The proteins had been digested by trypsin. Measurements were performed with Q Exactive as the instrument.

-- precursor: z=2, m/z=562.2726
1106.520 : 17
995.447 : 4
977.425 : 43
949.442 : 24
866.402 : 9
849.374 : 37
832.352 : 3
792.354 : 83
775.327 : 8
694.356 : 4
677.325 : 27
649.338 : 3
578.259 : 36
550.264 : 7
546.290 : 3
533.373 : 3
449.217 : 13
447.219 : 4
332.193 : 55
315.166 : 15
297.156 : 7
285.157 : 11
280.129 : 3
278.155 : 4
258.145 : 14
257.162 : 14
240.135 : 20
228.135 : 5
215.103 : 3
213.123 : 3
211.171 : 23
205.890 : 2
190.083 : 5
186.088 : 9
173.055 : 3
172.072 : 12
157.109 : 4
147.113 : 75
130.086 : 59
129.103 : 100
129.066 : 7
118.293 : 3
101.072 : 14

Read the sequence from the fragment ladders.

The precursor m/z of 562.2726 at charge 2+ translates to a neutral mass of 1122.531 Da.

y series, C-terminal end first, starting from the mass of water plus a proton (19.018):
y1 147.113: +128.095 = K
y3 332.193: +185.080 = possibly A + N, or G + Q
y4 447.219: +115.026 = D
y5 546.290: +99.071 = V
Going from the last y ion to the whole peptide (MH+): 577.25 = unidentified residues

In the b series, reading runs from the N-terminus and begins at a proton (1.007):
b ion 449.217: +448.210 = unidentified residues
b ion 578.259: +129.042 = E
b ion 677.325: +99.066 = V
b ion 792.354: +115.029 = D
b ion 849.374: +57.020 = G
b ion 977.425: +128.051 = Q
Step from the final b ion to the whole peptide (MH+ - H2O): 128.10 = K

Combined: {448.210}EVDGQK. These steps give only the mass of each gap.

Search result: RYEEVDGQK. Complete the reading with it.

Gap 448.210 -> RYE (448.207)
Calculated mass 1122.531 Da; observed 1122.531 Da.

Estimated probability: 99%
Annotated peaks: 101.072 imm Q, 129.103 y1-H2O, 130.086 y1-NH3, 147.113 y1, 173.055 DG internal, 186.088 GQ internal, 215.103 VD internal, 257.162 y2-H2O, 258.145 y2-NH3, 315.166 y3-NH3, 332.193 y3, 447.219 y4, 449.217 b3, 546.290 y5, 550.264 a4, 578.259 b4, 677.325 b5, 775.327 b6-NH3, 792.354 b6, 832.352 b7-NH3, 849.374 b7, 949.442 a8, 977.425 b8